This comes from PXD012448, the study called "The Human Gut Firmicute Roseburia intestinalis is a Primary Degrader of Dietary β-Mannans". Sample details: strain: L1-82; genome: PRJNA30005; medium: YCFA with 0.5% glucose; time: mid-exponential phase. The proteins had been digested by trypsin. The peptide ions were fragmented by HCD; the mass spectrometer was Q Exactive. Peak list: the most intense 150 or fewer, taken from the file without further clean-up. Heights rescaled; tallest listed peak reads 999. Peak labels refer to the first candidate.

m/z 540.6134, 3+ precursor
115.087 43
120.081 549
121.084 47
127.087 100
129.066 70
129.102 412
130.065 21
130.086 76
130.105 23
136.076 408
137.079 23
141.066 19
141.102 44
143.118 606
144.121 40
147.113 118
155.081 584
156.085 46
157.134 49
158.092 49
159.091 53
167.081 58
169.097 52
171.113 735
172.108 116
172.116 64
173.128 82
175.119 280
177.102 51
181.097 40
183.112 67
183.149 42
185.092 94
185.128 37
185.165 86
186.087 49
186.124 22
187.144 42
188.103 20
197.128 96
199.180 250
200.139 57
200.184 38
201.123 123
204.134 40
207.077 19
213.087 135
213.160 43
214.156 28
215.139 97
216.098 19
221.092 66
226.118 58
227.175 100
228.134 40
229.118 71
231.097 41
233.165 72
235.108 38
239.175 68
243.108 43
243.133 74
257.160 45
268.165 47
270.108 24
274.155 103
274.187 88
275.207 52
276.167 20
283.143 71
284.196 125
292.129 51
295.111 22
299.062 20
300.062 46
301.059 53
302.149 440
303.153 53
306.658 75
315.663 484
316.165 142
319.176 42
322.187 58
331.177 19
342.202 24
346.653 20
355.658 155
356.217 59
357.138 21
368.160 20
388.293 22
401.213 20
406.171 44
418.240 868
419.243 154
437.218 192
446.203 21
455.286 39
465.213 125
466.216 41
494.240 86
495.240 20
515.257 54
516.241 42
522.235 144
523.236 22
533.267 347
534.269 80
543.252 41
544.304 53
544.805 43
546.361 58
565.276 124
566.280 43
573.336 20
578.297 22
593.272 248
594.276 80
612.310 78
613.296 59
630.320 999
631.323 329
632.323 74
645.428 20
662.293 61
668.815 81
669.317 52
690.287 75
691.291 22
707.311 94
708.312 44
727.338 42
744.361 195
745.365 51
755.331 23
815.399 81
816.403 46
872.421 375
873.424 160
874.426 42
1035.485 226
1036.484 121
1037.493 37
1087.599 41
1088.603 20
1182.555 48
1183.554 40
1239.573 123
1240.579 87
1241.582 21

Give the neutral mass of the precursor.
Subtract 1.00728 from the m/z and multiply the result by 3: 1618.818 Da.

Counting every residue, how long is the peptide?
Its length is 16 residues.

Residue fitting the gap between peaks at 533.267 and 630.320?
Measured gap 97.053 versus residue mass 97.053: a match to proline (P).

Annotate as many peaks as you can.
120.081,Imm-F
121.084,Imm-F 13C
127.087,PG-CO internal
129.066,GA internal
136.076,Imm-Y
137.079,Imm-Y 13C
143.118,a(2)+
144.121,a(2)+ 13C
155.081,PG internal
156.085,PG internal 13C
158.092,y(1)-NH3+
171.113,b(2)+
172.108,y(3)-H2O++
172.116,b(2)+ 13C
175.119,y(1)+
185.092,PD-CO internal
185.165,VI-CO internal
186.087,AN internal
213.087,PD internal
213.160,VI internal
221.092,YG internal
243.108,GAN internal
257.160,y(2)-NH3+
268.165,IPG internal
270.108,PDG internal
274.187,y(2)+
284.196,b(3)+
292.129,YGA internal
302.149,PGF internal
303.153,PGF internal 13C
306.658,y(6)-H2O++
315.663,y(6)++
316.165,y(6)++ 13C
357.138,PDGS internal
368.160,GFY internal
401.213,y(4)-NH3+
406.171,YGAN internal
418.240,y(4)+
419.243,y(4)+ 13C
465.213,PGFY internal
466.216,PGFY internal 13C
515.257,y(5)-H2O+
516.241,y(5)-NH3+
522.235,PGFYG internal
523.236,PGFYG internal 13C
533.267,y(5)+
534.269,y(5)+ 13C
593.272,PGFYGA internal
594.276,PGFYGA internal 13C
612.310,y(6)-H2O+
613.296,y(6)-NH3+
630.320,y(6)+
631.323,y(6)+ 13C
632.323,y(6)+ 13C2
668.815,y(13)++
669.317,y(13)++ 13C
727.338,y(7)-NH3+
744.361,y(7)+
745.365,y(7)+ 13C
815.399,y(8)+
816.403,y(8)+ 13C
872.421,y(9)+
873.424,y(9)+ 13C
874.426,y(9)+ 13C2
1035.485,y(10)+
1036.484,y(10)+ 13C
1037.493,y(10)+ 13C2
1182.555,y(11)+
1183.554,y(11)+ 13C
1239.573,y(12)+
1240.579,y(12)+ 13C
1241.582,y(12)+ 13C2

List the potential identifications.
AVIPGFYGANPDGSVR
Posterior probability: 0.99